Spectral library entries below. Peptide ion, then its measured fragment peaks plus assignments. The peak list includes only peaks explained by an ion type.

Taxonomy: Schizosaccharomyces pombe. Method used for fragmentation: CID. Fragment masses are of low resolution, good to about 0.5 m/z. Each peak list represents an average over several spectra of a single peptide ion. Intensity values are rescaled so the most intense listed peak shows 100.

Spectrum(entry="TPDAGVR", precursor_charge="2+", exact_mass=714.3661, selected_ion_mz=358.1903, m_z=[171.10, 175.20, 181.20, 199.20, 274.20, 296.20, 307.80, 314.20, 331.20, 349.10, 367.20, 402.30, 403.30, 517.30, 518.30, 614.40, 615.50], int=[9, 3, 2, 17, 2, 5, 100, 8, 18, 53, 3, 20, 3, 64, 12, 9, 3], assignment=["a_2", "y_1", "b_2-H2O", "b_2", "y_2", "b_3-H2O", "y_6^2+", "b_3", "y_3", "precursor-H2O^2+", "b_4-H2O", "y_4", "y_4 M+1", "y_5", "y_5 M+1", "y_6", "y_6 M+1"])
Conf.: high

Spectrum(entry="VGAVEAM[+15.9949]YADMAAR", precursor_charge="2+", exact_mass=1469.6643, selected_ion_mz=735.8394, m_z=[246.20, 299.20, 327.10, 428.30, 448.30, 456.20, 527.40, 563.30, 622.30, 634.30, 674.30, 797.30, 798.30, 908.50, 944.30, 945.40, 1015.30, 1016.40, 1023.40, 1126.40, 1136.60, 1144.30, 1145.50, 1154.40, 1225.40, 1243.40, 1296.50, 1297.60], int=[9, 12, 7, 9, 27, 9, 9, 31, 17, 32, 14, 50, 10, 15, 67, 14, 96, 28, 18, 12, 7, 100, 30, 16, 21, 10, 12, 9], assignment=["y_2", "a_4 or y_3-H2O", "b_4", "a_5", "y_4", "b_5", "b_6", "y_5", "y_11^2+", "y_6", "b_7", "y_7", "y_7 M+1", "b_9", "y_8", "y_8 M+1", "y_9", "y_9 M+1", "b_10", "y_10-H2O or a_11", "b_11-H2O", "y_10", "y_10 M+1", "b_11", "b_12", "y_11", "b_13", "b_13 M+1"])
Conf.: high